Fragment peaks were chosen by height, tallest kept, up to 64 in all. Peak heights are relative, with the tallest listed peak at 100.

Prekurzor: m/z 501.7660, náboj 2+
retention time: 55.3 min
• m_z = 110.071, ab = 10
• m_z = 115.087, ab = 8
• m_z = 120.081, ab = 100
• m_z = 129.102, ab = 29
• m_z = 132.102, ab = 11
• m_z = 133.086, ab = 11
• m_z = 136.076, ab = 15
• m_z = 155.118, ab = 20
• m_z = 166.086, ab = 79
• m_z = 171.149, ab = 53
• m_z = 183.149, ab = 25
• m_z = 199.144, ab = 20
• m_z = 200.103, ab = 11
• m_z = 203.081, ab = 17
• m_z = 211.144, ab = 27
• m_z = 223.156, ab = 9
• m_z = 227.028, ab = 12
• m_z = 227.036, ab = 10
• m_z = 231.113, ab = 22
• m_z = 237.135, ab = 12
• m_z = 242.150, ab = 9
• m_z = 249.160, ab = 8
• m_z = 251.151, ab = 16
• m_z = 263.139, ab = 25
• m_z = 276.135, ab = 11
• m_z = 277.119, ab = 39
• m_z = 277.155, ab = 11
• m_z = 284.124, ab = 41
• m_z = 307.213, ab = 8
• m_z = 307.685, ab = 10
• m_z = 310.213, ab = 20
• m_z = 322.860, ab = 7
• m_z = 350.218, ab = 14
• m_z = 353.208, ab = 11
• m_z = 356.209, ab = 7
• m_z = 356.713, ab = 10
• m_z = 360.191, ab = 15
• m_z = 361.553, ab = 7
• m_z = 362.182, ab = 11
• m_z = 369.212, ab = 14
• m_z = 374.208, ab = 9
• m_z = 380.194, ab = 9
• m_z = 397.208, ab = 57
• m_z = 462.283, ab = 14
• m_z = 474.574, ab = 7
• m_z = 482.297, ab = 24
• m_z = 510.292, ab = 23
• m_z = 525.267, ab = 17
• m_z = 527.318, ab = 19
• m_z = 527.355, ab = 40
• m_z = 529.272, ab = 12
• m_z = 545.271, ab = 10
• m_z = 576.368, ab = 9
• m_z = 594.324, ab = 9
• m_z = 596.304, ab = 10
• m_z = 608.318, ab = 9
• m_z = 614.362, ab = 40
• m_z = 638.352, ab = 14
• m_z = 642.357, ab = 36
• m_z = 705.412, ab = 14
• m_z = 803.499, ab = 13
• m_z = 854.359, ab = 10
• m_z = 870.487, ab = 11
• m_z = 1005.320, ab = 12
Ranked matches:
* LPADIQAQF 0.99
Elemental formula: C46H71N11O14; Theoretical neutral mass: 1001.5182 Da; Error: -0.7 ppm; Explained intensity: 39%; Bond coverage: 5 of 8; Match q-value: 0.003; Protein match: Sorting nexin-8 (SNX8, Q9Y5X2); Location: 210-218; Observed mass: 1001.517 Da; Residues whose order the peaks leave open: L1-P2, A3-D4, A7-Q8
Ion assignments:
  166.086 y1 +F
  211.144 b2 +LP
  397.208 b4 +AD
  510.292 b5 +I
  638.352 b6 +Q
  276.135 y2-H2O
  277.119 y2-NH3
  183.149 a2
  369.212 a4
  482.297 a5
  284.124 internal-PAD
  525.267 internal-PADIQ
  596.304 internal-PADIQA
  120.081 imm(F)

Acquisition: Taxonomy: Homo sapiens. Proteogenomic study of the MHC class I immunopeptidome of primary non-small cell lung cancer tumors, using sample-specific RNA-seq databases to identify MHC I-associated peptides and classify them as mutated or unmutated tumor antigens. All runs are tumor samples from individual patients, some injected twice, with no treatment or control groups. The sample: material: lung tumor tissue; clinical group: non-small cell lung carcinoma; extract: MHC class I immunoprecipitation (W6/32), eluted peptides. Prep note: protease digestion skipped. The instrument was orbitrap.